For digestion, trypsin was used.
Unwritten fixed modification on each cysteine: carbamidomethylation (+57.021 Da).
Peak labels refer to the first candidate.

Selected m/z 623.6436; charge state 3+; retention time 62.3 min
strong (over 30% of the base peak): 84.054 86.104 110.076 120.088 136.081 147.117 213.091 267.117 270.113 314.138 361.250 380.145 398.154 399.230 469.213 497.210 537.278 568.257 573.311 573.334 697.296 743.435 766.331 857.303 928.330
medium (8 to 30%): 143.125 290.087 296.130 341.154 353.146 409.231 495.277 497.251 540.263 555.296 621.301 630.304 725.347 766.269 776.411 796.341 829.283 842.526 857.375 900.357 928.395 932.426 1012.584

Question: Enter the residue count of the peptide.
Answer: Residues: 17.

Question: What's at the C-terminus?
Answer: K, that is, lysine.

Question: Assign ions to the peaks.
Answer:
147.117,y1
361.250,y3
573.334,y5
743.435,y7
842.526,y8
1012.584,y10
267.117,b2
398.154,b3
497.210,b4
568.257,b5
697.296,b6
857.303,b7
928.395,b8
555.296,y5-H2O
380.145,b3-H2O
796.341,b15-H2O(2+)
110.076,a1
540.263,a5
296.130,int. PDT-H2O
314.138,int. PDT

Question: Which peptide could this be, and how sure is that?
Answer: HEMVAECAVVGIPDTIK
Est. probability: 0.99

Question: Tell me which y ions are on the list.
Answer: y1, y3, y5, y7, y8 and y10.

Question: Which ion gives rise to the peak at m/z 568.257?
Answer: Ion b5 is the peak at m/z 568.257: the first 5 residues (HEMVA), charge 1+.